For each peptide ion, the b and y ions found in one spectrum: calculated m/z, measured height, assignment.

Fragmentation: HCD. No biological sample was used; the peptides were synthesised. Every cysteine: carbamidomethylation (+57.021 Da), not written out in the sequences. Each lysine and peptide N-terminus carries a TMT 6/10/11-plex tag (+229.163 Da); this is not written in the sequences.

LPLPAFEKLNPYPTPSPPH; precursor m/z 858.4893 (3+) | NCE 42
156.077 87 y1
253.130 70 y2
343.254 95 b1
350.182 100 y3
437.214 5 y4
440.307 13 b2
534.267 5 y5
553.391 38 b3
677.929 18 b8 2+
721.481 10 b5
732.367 3 y7
734.471 9 b9 2+
791.492 36 b10 2+
840.018 4 b11 2+
868.549 2 b6
921.550 8 b12 2+
992.484 1 y9
997.592 3 b7
1020.600 2 b14 2+
1354.850 1 b8

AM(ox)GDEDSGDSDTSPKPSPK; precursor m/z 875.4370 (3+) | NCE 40
301.207 36 b1
376.276 16 y1
448.243 4 b2
473.328 100 y2
505.264 1 b3
507.839 5 y5 2+
556.366 36 y6 2+
560.361 15 y3
599.882 15 y7 2+
620.291 7 b4
650.405 21 y8 2+
657.413 94 y4
707.919 3 y9 2+
749.334 3 b5
751.435 9 y10 2+
837.459 2 y12 2+
864.361 5 b6
880.975 5 y13 2+
951.393 2 b7
1003.010 1 y15 2+
1014.671 4 y5
1089.034 1 y17 2+
1111.724 8 y6
1123.441 2 b9
1198.756 2 y7
1299.804 1 y8
1325.500 1 b11

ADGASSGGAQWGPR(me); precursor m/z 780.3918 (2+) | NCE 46
189.135 56 y1
286.187 20 y2
301.207 47 b1
343.209 11 y3
416.234 100 b2
473.256 56 b3
529.288 10 y4
544.293 47 b4
631.325 24 b5
718.357 11 b6
775.378 26 b7
832.400 62 b8
903.437 36 b9
1031.495 17 b10
1144.549 30 y12
1259.576 11 y13